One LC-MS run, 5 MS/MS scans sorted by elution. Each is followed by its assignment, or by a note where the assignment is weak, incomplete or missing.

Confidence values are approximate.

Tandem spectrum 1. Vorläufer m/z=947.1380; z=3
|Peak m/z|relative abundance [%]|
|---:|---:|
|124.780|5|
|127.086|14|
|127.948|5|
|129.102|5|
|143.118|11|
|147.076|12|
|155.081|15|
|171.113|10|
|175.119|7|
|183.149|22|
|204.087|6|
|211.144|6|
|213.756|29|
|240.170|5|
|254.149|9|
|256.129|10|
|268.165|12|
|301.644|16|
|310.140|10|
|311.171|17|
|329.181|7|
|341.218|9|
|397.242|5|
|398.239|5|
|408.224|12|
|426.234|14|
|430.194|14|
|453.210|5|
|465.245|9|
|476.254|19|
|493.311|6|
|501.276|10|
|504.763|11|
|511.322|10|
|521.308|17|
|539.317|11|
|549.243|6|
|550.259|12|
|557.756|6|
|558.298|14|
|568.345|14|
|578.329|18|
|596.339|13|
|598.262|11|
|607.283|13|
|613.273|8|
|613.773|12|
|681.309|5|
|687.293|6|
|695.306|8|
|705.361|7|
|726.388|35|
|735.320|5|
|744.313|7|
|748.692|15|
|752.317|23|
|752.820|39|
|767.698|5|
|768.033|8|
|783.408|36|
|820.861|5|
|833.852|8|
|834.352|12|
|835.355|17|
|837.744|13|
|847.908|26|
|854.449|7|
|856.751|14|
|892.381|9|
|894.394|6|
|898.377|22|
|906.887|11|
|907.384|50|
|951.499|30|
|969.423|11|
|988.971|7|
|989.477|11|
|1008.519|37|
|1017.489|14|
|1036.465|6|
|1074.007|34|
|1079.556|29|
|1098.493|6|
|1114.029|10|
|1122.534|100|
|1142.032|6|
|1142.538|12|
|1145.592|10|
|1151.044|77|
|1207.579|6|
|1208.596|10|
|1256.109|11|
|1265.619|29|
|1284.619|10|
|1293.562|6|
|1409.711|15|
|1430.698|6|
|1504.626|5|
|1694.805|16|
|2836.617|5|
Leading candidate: no reliable match

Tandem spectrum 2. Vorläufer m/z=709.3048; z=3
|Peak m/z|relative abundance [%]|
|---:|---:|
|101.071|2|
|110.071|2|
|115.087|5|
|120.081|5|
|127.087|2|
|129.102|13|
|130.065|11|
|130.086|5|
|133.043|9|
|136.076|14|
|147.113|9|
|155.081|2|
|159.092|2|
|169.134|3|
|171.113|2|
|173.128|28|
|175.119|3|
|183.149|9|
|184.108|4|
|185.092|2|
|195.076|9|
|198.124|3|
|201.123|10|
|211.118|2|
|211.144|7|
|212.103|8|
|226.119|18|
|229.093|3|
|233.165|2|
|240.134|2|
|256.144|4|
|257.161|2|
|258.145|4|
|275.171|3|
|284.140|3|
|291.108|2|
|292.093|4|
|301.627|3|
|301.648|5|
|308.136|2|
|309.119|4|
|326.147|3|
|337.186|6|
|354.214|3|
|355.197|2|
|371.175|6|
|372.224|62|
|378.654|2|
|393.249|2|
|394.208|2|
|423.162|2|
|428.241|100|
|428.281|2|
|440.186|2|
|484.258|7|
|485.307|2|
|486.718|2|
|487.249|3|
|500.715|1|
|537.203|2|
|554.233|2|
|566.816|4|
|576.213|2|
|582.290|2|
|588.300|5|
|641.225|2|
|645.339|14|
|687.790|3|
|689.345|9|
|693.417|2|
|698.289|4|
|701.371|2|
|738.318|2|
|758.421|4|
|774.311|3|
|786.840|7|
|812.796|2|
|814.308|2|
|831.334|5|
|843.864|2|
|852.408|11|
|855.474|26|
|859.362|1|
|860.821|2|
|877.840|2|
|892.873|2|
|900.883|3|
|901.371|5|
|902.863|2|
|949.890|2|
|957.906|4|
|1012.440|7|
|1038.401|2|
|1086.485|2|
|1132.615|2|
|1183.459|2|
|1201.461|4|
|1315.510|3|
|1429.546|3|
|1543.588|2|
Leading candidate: none found

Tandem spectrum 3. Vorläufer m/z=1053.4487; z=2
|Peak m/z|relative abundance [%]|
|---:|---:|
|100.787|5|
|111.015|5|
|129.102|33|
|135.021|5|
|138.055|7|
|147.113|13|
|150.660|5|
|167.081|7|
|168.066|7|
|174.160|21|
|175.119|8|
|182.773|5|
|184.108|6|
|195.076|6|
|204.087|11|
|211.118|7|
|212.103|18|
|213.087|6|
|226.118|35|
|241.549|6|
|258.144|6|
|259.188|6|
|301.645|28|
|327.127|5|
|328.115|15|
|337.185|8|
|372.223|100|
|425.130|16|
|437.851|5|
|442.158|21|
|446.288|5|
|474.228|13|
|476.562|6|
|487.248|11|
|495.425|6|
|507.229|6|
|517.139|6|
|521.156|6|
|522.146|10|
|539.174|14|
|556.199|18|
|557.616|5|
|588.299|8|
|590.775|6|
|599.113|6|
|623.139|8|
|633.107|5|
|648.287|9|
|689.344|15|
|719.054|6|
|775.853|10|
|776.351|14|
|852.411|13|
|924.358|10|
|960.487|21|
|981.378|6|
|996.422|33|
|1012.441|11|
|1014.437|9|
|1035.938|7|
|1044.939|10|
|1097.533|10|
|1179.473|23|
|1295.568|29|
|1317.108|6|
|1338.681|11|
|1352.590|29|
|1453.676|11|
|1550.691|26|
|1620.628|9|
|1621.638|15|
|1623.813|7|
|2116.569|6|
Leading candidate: NPN[+0.9840]DNPTGPWC[+57.0215]YTTDPQK (95%)
Chemical formula: C90H128N24O33S
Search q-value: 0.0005
Assignments:
y1-H2O 129.102
y1 147.113
a2 184.108
b2-NH3 195.076
b2 212.103
internal PN[+0.9840] 213.087
internal PQ 226.118
y2-NH3 258.144
b3 327.127
internal PN[+0.9840]D 328.115
y3 372.223
b4-NH3 425.130
b4 442.158
y4 487.248
b5-NH3 539.174
b5 556.199
y5 588.299
y10^2 648.287
y6 689.344
y13^2 775.853
y13^2 M+1 776.351
y7 852.411
y17^2 996.422
y8 1012.441
precursor-NH3^2 1044.939
y10 1295.568
y11 1352.590
y13 1550.691

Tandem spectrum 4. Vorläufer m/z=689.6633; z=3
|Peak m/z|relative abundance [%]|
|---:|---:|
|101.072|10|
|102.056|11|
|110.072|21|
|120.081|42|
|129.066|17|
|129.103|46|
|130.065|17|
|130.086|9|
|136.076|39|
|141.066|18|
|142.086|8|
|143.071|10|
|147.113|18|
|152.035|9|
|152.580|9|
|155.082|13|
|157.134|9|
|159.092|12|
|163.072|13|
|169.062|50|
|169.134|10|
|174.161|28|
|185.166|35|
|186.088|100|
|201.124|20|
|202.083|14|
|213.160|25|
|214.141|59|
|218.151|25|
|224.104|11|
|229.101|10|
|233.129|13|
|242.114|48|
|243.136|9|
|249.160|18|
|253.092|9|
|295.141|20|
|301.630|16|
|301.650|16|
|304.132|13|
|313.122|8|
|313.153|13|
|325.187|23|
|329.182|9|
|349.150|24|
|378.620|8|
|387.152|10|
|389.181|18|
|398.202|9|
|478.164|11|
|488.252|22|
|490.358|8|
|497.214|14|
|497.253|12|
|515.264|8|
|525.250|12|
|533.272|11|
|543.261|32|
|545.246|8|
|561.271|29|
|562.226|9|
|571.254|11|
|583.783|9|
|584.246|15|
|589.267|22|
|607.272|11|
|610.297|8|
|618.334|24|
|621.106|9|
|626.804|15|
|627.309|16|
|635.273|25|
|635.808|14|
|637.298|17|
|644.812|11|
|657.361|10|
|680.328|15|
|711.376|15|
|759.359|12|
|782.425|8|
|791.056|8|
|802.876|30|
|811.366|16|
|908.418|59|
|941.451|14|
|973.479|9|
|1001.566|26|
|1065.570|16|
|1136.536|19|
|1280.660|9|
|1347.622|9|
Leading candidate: GQYISPFHDIPMFADEAK at M+1 (99%)
Chemical formula: C95H136N22O28S
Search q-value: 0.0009
Assignments:
imm(Q) 101.072
imm(E) 102.056
imm(H) 110.072
imm(F) 120.081
y1-H2O 129.103
y1-NH3 130.086
imm(Y) 136.076
y1 147.113
b2-NH3 169.062
b2 186.088
y2-NH3 201.124
y2 218.151
y3-H2O 329.182
b3 349.150
internal ADEA 387.152
internal PFHD 497.214
internal PFHDI 610.297
y11^2 637.298
y6 680.328
y13^2 759.359
b14^2 802.876
y7 811.366
y8 908.418
y10 1136.536

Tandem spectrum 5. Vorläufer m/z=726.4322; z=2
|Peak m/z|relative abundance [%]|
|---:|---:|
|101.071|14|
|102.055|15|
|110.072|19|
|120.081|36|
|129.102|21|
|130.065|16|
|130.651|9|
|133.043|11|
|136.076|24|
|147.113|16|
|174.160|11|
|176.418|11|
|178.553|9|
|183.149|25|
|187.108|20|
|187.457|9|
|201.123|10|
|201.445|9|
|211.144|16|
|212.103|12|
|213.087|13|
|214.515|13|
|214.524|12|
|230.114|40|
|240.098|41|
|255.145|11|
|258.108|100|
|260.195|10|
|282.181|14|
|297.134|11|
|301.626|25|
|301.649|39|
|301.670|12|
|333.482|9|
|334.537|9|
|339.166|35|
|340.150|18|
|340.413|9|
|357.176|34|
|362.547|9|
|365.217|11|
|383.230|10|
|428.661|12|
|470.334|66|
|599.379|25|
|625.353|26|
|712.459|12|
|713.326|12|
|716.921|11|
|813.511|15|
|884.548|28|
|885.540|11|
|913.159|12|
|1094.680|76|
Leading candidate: QEVPLATIEPLLK at M+1 (99%)
Chemical formula: C67H115N15O20
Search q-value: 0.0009
Assignments:
a1 101.071
imm(E) 102.055
y1-H2O 129.102
y1 147.113
internal PL-CO 183.149
internal PL 211.144
a2 230.114
b2-H2O 240.098
b2 258.108
y2 260.195
internal PLA 282.181
b3-H2O 339.166
b3-NH3 340.150
b3 357.176
internal PLAT 383.230
y4 470.334
y5 599.379
internal PLATIE 625.353
y6 712.459
precursor-H2O^2 716.921
y7 813.511
y8 884.548
y10 1094.680

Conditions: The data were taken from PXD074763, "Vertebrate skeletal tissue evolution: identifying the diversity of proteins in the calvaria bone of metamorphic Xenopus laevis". Species sampled: Xenopus laevis. Stage NF60 calvaria cleaned with collagenase/trypsin and dried, chondroitinase-treated, then extracted sequentially with 4 M guanidine (E1) and 0.5 M EDTA (E2). SP3 cleanup and trypsin digestion, reversed-phase nanoLC on UltiMate 3000 with Q Exactive HF-X, HCD. Sample conditions: material: calvaria bone (frontoparietal); time: stage NF60 (metamorphic tadpole). The digest was prepared with trypsin. Instrument: Q Exactive HF-X, HCD.